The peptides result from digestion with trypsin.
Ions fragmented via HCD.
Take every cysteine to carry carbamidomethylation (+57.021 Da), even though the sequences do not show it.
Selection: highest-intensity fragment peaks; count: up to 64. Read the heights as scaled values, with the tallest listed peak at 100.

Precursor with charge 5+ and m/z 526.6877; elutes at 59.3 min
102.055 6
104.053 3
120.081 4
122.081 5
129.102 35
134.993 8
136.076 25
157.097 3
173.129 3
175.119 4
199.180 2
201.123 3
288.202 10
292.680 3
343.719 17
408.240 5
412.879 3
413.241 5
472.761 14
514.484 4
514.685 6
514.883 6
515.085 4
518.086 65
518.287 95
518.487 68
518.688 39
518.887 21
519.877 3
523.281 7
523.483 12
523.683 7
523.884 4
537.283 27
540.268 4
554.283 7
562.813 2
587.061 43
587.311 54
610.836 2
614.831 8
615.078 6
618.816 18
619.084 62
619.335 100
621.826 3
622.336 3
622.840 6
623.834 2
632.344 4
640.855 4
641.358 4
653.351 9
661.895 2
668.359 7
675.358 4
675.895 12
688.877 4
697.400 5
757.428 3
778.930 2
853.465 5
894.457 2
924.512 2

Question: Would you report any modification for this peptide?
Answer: Yes. Modification entry: carbamylation on the N-terminus.

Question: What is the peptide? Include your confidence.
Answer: [+43.0058]-LKGREPTRVAELYEEELRELR
Match probability: 0.99

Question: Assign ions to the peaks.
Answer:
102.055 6 immonium E
104.053 3 ?
120.081 4 ?
122.081 5 ?
129.102 35 a1
134.993 8 ?
136.076 25 immonium Y
157.097 3 b1
173.129 3 ?
175.119 4 y1
199.180 2 ?
201.123 3 ?
288.202 10 y2
292.680 3 ?
343.719 17 y5++
408.240 5 y6++
412.879 3 y9+++
413.241 5 int. VAEL
472.761 14 y7++
514.484 4 ?
514.685 6 ?
514.883 6 ?
515.085 4 ?
518.086 65 ?
518.287 95 ?
518.487 68 ?
518.688 39 ?
518.887 21 ?
519.877 3 ?
523.281 7 p-NH3^5
523.483 12 p-NH3^5 M+1
523.683 7 p-NH3^5 M+2
523.884 4 p-NH3^5 M+3
537.283 27 y8++
540.268 4 ?
554.283 7 ?
562.813 2 ?
587.061 43 ?
587.311 54 ?
610.836 2 ?
614.831 8 ?
615.078 6 ?
618.816 18 y9++
619.084 62 ?
619.335 100 ?
621.826 3 ?
622.336 3 ?
622.840 6 ?
623.834 2 ?
632.344 4 b11-NH3++
640.855 4 b11++
641.358 4 b11++ M+1
653.351 9 ?
661.895 2 ?
668.359 7 y16+++
675.358 4 y10++
675.895 12 ?
688.877 4 ?
697.400 5 b12++
757.428 3 ?
778.930 2 b13++
853.465 5 ?
894.457 2 ?
924.512 2 ?

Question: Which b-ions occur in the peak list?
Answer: b1, b11, b12 and b13.

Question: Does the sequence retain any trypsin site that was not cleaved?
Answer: Uncut after K2, R4, R8 and R18; total 4.

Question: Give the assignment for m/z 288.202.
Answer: m/z 288.202, ion y2, the last 2 residues (LR), charge 1+.